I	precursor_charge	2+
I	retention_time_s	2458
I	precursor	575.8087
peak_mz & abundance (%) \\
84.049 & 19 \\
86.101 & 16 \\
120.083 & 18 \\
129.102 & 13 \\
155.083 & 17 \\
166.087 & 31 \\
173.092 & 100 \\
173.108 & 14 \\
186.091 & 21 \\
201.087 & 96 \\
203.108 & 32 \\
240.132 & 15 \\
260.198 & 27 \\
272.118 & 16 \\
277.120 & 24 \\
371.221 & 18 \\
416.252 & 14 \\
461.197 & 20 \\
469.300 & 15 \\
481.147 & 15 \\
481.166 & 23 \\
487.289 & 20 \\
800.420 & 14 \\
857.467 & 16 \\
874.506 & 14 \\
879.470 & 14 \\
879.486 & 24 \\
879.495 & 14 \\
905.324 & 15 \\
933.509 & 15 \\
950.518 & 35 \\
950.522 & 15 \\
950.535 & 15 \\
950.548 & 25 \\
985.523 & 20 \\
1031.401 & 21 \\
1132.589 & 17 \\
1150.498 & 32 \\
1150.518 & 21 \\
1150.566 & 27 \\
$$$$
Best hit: AEASSKIIGQF
How sure: 90%
Other contenders: -
Mods: none; Elemental formula: C51H83N13O17; Precursor error: -0.1 ppm; Bonds covered: 4 of 10; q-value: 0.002; Neutral mass: 1149.603 Da; Residues whose order the peaks leave open: A1-E2, S4-G9
Peak assignments:
120.08	imm F
166.09	y1
173.09	a2
201.09	b2
277.12	y2-NH3
416.25	int SSKI
857.47	b9
879.50	y8
933.51	y9-NH3
950.54	y9
985.52	b10

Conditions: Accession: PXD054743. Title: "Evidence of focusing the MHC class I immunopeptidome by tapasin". Sample source (organism): Homo sapiens. Conditions of this sample: strain: LCL 721.220; material: B-lymphoblast cell line; genotype: HLA-B*44:05 with tapasin; extract: MHC class I immunoaffinity purified peptides, acid eluted; fraction: 6. A protease was not used on the sample before the peptides were measured. For these measurements the instrument was TripleTOF 5600.